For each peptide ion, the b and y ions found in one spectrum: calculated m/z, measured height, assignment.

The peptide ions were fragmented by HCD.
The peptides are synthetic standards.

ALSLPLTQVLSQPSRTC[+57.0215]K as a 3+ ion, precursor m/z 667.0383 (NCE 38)
147.113 35 y1
185.128 622 b2
272.160 500 b3
307.143 49 y2
374.692 47 y6++
408.191 46 y3
482.237 13 y8++
538.779 36 y9++
564.292 41 y4
588.314 16 y10++
651.324 52 y5
702.867 141 y12++
748.377 999 y6
759.409 57 y13++
807.935 302 y14++
876.436 223 y7
907.993 17 y16++
963.468 841 y8
1076.552 800 y9
1175.620 376 y10
1303.679 172 y11
1404.726 186 y12
1517.810 45 y13
1614.863 15 y14

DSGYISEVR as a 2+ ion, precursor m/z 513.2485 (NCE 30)
175.119 125 y1
203.066 195 b2
260.088 136 b3
274.187 159 y2
403.230 69 y3
423.151 144 b4
490.262 855 y4
603.346 999 y5
766.409 240 y6
823.431 496 y7

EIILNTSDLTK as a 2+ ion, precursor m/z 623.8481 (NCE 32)
147.113 207 y1
243.134 927 b2
248.160 122 y2
356.218 255 b3
361.245 156 y3
476.271 104 y4
563.304 187 y5
664.351 352 y6
778.394 999 y7
891.478 994 y8
1004.562 553 y9

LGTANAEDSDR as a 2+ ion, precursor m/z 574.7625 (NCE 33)
171.113 245 b2
175.119 386 y1
272.160 165 b3
377.178 218 y3
489.710 94 y9++
492.205 343 y4
621.247 619 y5
692.285 579 y6
806.328 999 y7
877.365 534 y8
978.412 190 y9
1035.434 510 y10

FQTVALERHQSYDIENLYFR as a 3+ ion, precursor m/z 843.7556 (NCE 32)
175.119 130 y1
276.134 348 b2
377.182 53 b3
712.378 97 y5
788.381 45 b13++
841.420 102 y6
870.926 130 y13++
935.448 143 y14++
954.504 248 y7
991.990 233 y15++
1027.508 591 y16++
1069.531 58 y8
1077.042 368 y17++
1082.574 35 b9
1127.566 999 y18++
1232.595 42 y9
1319.627 146 y10

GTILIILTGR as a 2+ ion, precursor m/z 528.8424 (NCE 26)
159.076 102 b2
175.119 128 y1
232.140 83 y2
272.160 140 b3
333.188 208 y3
385.245 365 b4
446.272 406 y4
498.329 265 b5
559.356 884 y5
672.440 999 y6
785.524 463 y7

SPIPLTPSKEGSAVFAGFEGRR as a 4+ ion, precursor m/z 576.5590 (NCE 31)
130.085 14 y3+++
175.119 31 y1
185.092 325 b2
194.624 12 y3++
298.176 132 b3
388.242 10 y3
470.243 31 y8++
504.264 21 y14+++
519.778 20 y9++
533.274 12 y15+++
555.296 14 y10++
565.625 163 y16+++
598.812 15 y11++
599.308 279 y17+++
627.323 95 y12++
637.002 37 y18+++
664.353 62 y5
669.353 999 y19+++
691.844 98 y13++
707.048 94 y20+++
710.372 17 b21+++
721.374 19 y6
755.892 34 y14++
756.409 19 b15++
799.408 44 y15++
847.934 397 y16++
898.458 96 y17++
955.000 31 y18++

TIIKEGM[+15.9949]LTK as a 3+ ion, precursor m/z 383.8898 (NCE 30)
147.113 201 y1
215.139 252 b2
248.160 188 y2
361.245 98 y3
411.723 697 y7++
468.265 301 y8++
508.280 11 y4
524.807 39 y9++
565.301 304 y5
694.344 999 y6
789.417 14 b7
822.439 463 y7

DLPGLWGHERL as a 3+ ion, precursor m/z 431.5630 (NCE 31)
229.118 185 b2
277.656 167 y4++
288.203 111 y2
399.206 361 y6++
417.246 176 y3
455.748 150 y7++
484.259 369 y8++
532.785 152 y9++
554.305 197 y4
611.326 999 y5
797.405 739 y6
910.489 208 y7
967.511 312 y8

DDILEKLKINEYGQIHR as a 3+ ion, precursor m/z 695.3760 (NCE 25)
175.119 288 y1
231.061 171 b2
305.675 32 y5++
312.178 113 y2
344.145 673 b3
387.206 68 y6++
425.262 87 y3
451.728 37 y7++
457.229 212 b4
508.749 172 y8++
534.819 123 b9++
553.320 91 y4
565.291 191 y9++
586.272 158 b5
591.840 73 b10++
610.342 498 y5
629.339 232 y10++
656.361 154 b11++
685.881 499 y11++
737.893 91 b12++
749.928 528 y12++
773.405 371 y6
814.449 971 y13++
827.451 105 b7
830.433 49 b14++
870.991 999 y14++
902.448 124 y7
927.533 86 y15++
955.505 228 b16++
1016.491 156 y8
1068.630 47 b9
1129.575 58 y9

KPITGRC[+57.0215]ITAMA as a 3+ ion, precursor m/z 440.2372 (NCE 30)
221.095 85 y2
226.155 39 b2
292.133 32 y3
339.239 22 b3
407.224 32 b7++
463.766 43 b8++
514.289 233 b9++
549.808 999 b10++
615.328 175 b11++
1027.572 8 b9
1098.609 39 b10

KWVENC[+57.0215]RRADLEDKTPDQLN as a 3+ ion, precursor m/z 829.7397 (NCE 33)
133.061 272 y1
246.145 122 y2
315.182 28 b2
374.203 25 y3
408.217 9 y7++
414.250 22 b3
543.293 23 b4
565.288 24 b8++
586.283 105 y5
600.806 10 b9++
657.336 32 b5
658.320 555 b10++
679.825 34 y12++
687.331 27 y6
714.862 23 b11++
779.383 143 b12++
815.426 35 y7
836.897 999 b13++
900.944 271 b14++
915.942 14 y15++
930.453 38 y8
951.468 134 b15++
973.467 29 b7
999.994 34 b16++
1057.508 294 b17++
1121.537 96 b18++

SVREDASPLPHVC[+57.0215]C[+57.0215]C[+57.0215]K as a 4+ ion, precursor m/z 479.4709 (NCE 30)
147.113 19 y1
187.108 26 b2
294.143 35 b5++
307.143 30 y2
329.661 34 b6++
343.209 24 b3
363.640 9 y5++
373.177 44 b7++
390.845 120 y9+++
432.170 169 y6++
467.174 30 y3
472.251 6 b4
480.696 999 y7++
537.238 81 y8++
576.925 79 y14+++
585.764 318 y9++
587.278 318 b5
609.948 11 y15+++
627.205 130 y4
629.280 82 y10++
658.315 412 b6
726.273 163 y5
745.348 108 b7
863.332 56 y6
960.385 303 y7